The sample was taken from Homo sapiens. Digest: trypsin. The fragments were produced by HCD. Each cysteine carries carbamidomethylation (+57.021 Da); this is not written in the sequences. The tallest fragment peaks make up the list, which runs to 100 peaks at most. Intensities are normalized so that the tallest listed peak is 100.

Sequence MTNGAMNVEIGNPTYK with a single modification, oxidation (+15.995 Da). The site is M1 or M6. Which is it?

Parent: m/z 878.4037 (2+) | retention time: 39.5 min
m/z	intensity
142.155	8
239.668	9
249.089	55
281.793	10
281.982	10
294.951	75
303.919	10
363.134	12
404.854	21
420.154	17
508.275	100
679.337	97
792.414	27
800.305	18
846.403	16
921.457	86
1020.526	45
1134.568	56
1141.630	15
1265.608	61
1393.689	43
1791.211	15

It is on M1, making the peptide M[Oxidation]TNGAMNVEIGNPTYK. The fragment evidence, b(2)+ at 249.089, y(11)+ at 1265.608 and y(13)+ at 1393.689, agrees with M1 but not with M6.

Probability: 0.99
Fragment matches:
* 249.089 = b(2)+
* 363.134 = b(3)+
* 420.154 = b(4)+
* 508.275 = y(4)+
* 679.337 = y(6)+
* 792.414 = y(7)+
* 846.403 = precursor-CH4SO++
* 921.457 = y(8)+
* 1020.526 = y(9)+
* 1134.568 = y(10)+
* 1265.608 = y(11)+
* 1393.689 = y(13)+